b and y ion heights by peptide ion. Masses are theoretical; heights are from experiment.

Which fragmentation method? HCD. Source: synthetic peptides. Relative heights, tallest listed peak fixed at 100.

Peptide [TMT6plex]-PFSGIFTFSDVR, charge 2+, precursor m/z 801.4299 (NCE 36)
> 175.119 24 y1
> 274.187 100 y2
> 389.214 2 y3
> 474.291 5 b2
> 561.323 4 b3
> 618.345 10 b4
> 731.429 15 b5
> 871.431 2 y7
> 878.497 6 b6
> 979.545 4 b7
> 1041.536 3 y9
> 1126.613 2 b8
> 1128.568 3 y10
> 1328.672 10 b10

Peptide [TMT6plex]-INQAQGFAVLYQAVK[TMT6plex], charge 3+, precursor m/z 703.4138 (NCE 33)
> 337.724 6 y4++
> 376.276 97 y1
> 475.344 100 y2
> 546.381 97 y3
> 585.356 10 b3
> 656.393 25 b4
> 674.440 69 y4
> 784.451 32 b5
> 837.503 71 y5
> 841.473 62 b6
> 950.587 26 y6
> 988.541 23 b7
> 1049.656 10 y7
> 1059.578 59 b8
> 1158.647 43 b9
> 1271.731 29 b10

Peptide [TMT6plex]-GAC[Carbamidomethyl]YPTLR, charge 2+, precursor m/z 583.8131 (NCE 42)
> 175.119 100 y1
> 287.192 14 b1
> 288.203 12 y2
> 358.229 25 b2
> 389.251 2 y3
> 486.303 20 y4
> 518.259 94 b3
> 649.367 9 y5
> 681.323 67 b4
> 778.376 4 b5
> 809.397 5 y6
> 879.423 13 b6
> 880.435 9 y7

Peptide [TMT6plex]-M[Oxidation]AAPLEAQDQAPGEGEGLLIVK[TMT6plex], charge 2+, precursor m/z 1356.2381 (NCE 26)
> 376.276 83 y1
> 377.206 16 b1
> 448.243 17 b2
> 475.344 56 y2
> 519.280 96 b3
> 588.428 31 y3
> 701.512 20 y4
> 729.417 15 b5
> 858.459 32 b6
> 871.618 31 y6
> 929.496 16 b7
> 1000.660 4 y7
> 1057.682 23 y8
> 1097.102 20 y19++
> 1132.620 5 y20++
> 1168.139 3 y21++
> 1172.582 57 b9
> 1243.746 3 y10
> 1300.641 21 b10
> 1340.799 100 y11
> 1371.678 74 b11
> 1411.836 17 y12
> 1539.894 29 y13
> 1782.980 3 y15
> 1840.859 2 b16
> 1854.017 3 y16

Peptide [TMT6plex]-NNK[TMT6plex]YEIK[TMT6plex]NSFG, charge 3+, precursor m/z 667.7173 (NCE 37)
> 223.108 8 y2
> 344.213 26 b1
> 408.261 34 b3++
> 458.256 14 b2
> 489.792 21 b4++
> 554.314 100 b5++
> 610.856 31 b6++
> 772.448 12 y9++
> 781.441 26 y5
> 789.485 11 b7++
> 815.514 4 b3
> 829.469 12 y10++
> 846.506 12 b8++
> 894.525 22 y6
> 1023.567 13 y7
> 1107.620 11 b5
> 1186.631 8 y8
> 1220.704 5 b6

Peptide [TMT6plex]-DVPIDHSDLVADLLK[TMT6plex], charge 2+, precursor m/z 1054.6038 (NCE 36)
> 345.197 100 b1
> 376.276 96 y1
> 444.266 80 b2
> 489.360 48 y2
> 541.318 14 b3
> 554.777 6 b8++
> 602.444 81 y3
> 611.319 6 b9++
> 654.402 7 b4
> 660.854 7 b10++
> 717.471 21 y4
> 753.885 21 b12++
> 769.429 97 b5
> 788.508 38 y5
> 832.975 19 y13++
> 882.509 12 y14++
> 887.576 19 y6
> 906.488 13 b6
> 993.520 5 b7
> 1000.660 23 y7
> 1108.547 23 b8
> 1115.687 12 y8
> 1202.719 25 y9
> 1221.631 13 b9
> 1320.700 5 b10
> 1339.778 47 y10
> 1454.805 13 y11
> 1506.764 14 b12
> 1664.942 37 y13